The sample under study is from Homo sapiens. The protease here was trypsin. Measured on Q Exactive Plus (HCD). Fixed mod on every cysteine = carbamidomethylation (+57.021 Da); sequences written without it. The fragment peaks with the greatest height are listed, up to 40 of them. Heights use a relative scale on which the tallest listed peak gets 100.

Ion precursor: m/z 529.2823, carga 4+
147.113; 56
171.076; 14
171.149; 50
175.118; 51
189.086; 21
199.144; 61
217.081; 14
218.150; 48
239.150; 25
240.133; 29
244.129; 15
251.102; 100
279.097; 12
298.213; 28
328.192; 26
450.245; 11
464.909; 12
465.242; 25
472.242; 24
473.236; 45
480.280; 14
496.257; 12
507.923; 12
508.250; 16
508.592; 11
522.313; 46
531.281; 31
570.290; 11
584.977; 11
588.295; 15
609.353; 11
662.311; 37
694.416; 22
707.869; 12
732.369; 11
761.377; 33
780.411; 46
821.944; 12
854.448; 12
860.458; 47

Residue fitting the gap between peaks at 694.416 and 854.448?
Delta = 160.032; match: cysteine (C) with carbamidomethylation (residue mass 160.031).

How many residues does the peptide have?
It contains 18 residues.

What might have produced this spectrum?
{"TDKQPLQKPSHCTIYVAK": "99%"}

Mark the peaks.
y1+ 147.113, a2+ 189.086, b2+ 217.081, y2+ 218.150, internal KPSH 450.245, b4+ 473.236, y4+ 480.280, y8++ 496.257, b13+++ 507.923, b5+ 570.290, y10++ 588.295, y6+ 694.416, y12-NH3++ 707.869, b13++ 761.377, y7+ 854.448

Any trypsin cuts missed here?
Yes, 1; the enzyme did not cut after K3.

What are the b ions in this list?
b2, b4, b5 and b13.